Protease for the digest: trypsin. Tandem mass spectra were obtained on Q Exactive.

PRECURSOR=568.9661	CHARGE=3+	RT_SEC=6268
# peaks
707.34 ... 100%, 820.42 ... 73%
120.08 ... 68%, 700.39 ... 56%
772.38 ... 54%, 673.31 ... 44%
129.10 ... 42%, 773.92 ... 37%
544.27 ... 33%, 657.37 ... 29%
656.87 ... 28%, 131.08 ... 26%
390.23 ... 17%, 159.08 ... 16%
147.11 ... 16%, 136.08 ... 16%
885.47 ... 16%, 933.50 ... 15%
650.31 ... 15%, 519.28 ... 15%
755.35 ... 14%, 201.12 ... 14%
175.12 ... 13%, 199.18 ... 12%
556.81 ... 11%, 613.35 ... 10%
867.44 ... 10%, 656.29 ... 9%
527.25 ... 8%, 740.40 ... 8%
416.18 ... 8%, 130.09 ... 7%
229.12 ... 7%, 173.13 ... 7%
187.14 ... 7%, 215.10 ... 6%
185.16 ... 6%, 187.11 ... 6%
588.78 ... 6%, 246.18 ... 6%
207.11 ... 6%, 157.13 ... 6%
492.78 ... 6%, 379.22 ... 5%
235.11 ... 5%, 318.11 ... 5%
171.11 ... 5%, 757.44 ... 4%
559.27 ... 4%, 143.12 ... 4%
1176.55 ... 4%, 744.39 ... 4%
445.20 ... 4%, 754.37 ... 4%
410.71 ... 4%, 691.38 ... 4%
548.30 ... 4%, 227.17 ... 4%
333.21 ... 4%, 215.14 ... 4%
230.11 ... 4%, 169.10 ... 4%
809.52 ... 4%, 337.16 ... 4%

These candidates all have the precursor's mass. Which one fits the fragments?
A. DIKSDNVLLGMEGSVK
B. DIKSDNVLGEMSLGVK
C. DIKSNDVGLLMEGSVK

Candidate A, DIKSDNVLLGMEGSVK.

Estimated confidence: confident, 99%
Assigned peaks: 129.10 [y1-H2O]; 130.09 [y1-NH3]; 143.12 [LG-CO internal]; 147.11 [y1]; 171.11 [LG internal]; 187.11 [y4-NH3++]; 199.18 [LL-CO internal]; 201.12 [a2]; 227.17 [LL internal]; 229.12 [b2]; 246.18 [y2]; 318.11 [GME internal]; 333.21 [y3]; 337.16 [b6++]; 390.23 [y4]; 410.71 [y8++]; 416.18 [SDNV internal]; 445.20 [KSDN internal]; 519.28 [y5]; 559.27 [b5]; 650.31 [y6]; 656.29 [b6-NH3]; 673.31 [b6]; 707.34 [y7]; 744.39 [a7]; 754.37 [b7-H2O]; 755.35 [b7-NH3]; 772.38 [b7]; 820.42 [y8]; 885.47 [b8]; 933.50 [y9]